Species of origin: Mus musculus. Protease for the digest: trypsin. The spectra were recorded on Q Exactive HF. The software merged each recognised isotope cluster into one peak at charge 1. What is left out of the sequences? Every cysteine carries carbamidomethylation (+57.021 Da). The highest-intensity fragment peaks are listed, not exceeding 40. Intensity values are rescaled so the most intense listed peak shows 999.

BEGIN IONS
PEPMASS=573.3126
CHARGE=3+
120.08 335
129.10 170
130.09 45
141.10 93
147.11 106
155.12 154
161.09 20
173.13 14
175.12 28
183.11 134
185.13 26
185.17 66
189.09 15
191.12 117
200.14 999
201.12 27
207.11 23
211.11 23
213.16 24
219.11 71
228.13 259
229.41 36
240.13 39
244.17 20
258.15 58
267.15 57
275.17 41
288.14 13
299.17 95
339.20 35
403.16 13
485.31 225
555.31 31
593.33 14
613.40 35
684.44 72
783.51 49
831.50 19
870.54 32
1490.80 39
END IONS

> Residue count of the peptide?
The peptide is 16 residues long.

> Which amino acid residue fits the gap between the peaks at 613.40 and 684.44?
The residue mass of alanine (A) is 71.04, which matches the gap of 71.04.

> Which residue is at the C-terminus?
Lysine (K).

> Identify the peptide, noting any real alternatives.
NIAFSSNNSVAKPLQK
ID confidence: 99%
Next best: n/a

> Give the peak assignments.
imm(F) at 120.08; y1-H2O at 129.10; y1-NH3 at 130.09; y1 at 147.11; int IA at 185.13; int AF-CO at 191.12; a2 at 200.14; b2-NH3 at 211.11; int AF at 219.11; b2 at 228.13; y2-NH3 at 258.15; y2 at 275.17; b3 at 299.17; int PLQ at 339.20; int SSNN at 403.16; y4 at 485.31; y11^2+ at 593.33; y5 at 613.40; y6 at 684.44; y7 at 783.51; y8 at 870.54; y14 at 1490.80

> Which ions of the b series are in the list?
b2 and b3.

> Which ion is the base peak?
You are looking at a2 at m/z 200.14, which corresponds to the first 2 residues (NI), charge 1+, minus CO.